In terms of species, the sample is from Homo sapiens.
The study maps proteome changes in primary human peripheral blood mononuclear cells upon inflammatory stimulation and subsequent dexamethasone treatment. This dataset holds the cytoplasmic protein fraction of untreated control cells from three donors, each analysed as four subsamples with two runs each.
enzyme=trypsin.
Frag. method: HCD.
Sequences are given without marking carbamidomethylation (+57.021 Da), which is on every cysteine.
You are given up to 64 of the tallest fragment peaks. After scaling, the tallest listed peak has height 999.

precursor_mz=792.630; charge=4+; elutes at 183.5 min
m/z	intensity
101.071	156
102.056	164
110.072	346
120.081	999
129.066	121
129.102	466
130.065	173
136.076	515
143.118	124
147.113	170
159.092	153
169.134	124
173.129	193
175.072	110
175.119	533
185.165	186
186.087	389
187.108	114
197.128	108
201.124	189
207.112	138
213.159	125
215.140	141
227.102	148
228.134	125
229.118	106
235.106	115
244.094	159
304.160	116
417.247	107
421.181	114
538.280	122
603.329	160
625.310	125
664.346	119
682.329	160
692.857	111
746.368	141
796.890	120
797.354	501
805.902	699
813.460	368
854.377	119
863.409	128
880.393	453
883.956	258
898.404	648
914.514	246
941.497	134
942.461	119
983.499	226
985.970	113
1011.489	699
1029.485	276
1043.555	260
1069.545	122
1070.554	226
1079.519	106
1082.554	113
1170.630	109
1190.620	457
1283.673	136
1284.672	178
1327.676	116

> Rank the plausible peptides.
- RFSFSGN[Deamidated]TLVSSSADPEGHFETPIWIER: very high

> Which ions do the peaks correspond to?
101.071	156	?
102.056	164	Imm-E
110.072	346	Imm-H
120.081	999	Imm-F
129.066	121	?
129.102	466	?
130.065	173	?
136.076	515	?
143.118	124	?
147.113	170	?
159.092	153	Imm-W
169.134	124	?
173.129	193	?
175.072	110	internal SS
175.119	533	y1
185.165	186	internal LV-CO
186.087	389	?
187.108	114	internal VS
197.128	108	internal TL-H2O
201.124	189	?
207.112	138	internal FS-CO
213.159	125	internal LV
215.140	141	internal TL
227.102	148	internal PE
228.134	125	?
229.118	106	?
235.106	115	internal FS
244.094	159	?
304.160	116	y2
417.247	107	y3
421.181	114	internal PEGH
538.280	122	b4
603.329	160	y4
625.310	125	b5
664.346	119	y10++
682.329	160	b6
692.857	111	y11++
746.368	141	?
796.890	120	y13-H2O++
797.354	501	b7
805.902	699	y13++
813.460	368	y6
854.377	119	?
863.409	128	y14++
880.393	453	b8-H2O
883.956	258	?
898.404	648	b8
914.514	246	y7
941.497	134	?
942.461	119	y16++
983.499	226	a9
985.970	113	y17++
1011.489	699	b9
1029.485	276	y18++
1043.555	260	y8
1069.545	122	?
1070.554	226	?
1079.519	106	?
1082.554	113	?
1170.630	109	?
1190.620	457	y9
1283.673	136	?
1284.672	178	?
1327.676	116	y10

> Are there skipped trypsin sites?
1, after R1.

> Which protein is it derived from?
Neutral alpha-glucosidase AB (GANAB, Q14697), residues 864 to 891.